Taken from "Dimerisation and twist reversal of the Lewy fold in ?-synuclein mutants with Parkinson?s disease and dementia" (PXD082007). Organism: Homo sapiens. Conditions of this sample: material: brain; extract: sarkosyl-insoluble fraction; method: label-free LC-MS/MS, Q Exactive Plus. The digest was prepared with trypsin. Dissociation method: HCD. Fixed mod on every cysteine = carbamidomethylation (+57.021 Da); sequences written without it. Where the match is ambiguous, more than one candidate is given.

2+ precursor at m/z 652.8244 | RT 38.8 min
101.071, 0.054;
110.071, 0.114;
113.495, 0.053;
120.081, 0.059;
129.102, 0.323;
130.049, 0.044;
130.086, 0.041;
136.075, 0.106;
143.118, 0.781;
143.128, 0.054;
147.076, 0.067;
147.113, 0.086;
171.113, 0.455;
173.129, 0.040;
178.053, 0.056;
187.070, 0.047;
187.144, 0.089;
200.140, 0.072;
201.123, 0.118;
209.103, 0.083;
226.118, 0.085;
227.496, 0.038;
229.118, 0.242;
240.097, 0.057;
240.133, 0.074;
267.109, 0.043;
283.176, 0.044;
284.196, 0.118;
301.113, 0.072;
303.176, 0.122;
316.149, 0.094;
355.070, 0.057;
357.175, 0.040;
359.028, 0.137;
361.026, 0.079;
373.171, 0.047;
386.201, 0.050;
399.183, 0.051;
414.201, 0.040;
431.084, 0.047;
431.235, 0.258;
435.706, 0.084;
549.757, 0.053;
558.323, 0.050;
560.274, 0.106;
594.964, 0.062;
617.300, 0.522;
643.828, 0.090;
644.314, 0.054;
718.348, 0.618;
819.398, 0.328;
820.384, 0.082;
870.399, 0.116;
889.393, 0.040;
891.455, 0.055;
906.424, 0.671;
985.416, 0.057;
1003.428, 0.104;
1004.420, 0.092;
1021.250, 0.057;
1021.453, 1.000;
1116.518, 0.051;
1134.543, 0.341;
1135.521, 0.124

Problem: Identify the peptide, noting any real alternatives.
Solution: GIIDSTTGEQRQ (99%)

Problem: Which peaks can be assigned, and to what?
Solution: 101.07 is immonium Q | 130.05 is y1-NH3 | 143.12 is a2 | 147.08 is y1 | 171.11 is b2 | 187.07 is internal GE | 201.12 is internal ID-CO | 229.12 is internal ID | 284.20 is b3 | 303.18 is y2 | 316.15 is internal IDS | 431.24 is y3 | 560.27 is y4 | 617.30 is y5 | 643.83 is precursor-H2O 2+ | 644.31 is precursor-NH3 2+ | 718.35 is y6 | 819.40 is y7 | 889.39 is y8-NH3 | 906.42 is y8 | 1004.42 is y9-NH3 | 1021.45 is y9 | 1116.52 is y10-H2O | 1134.54 is y10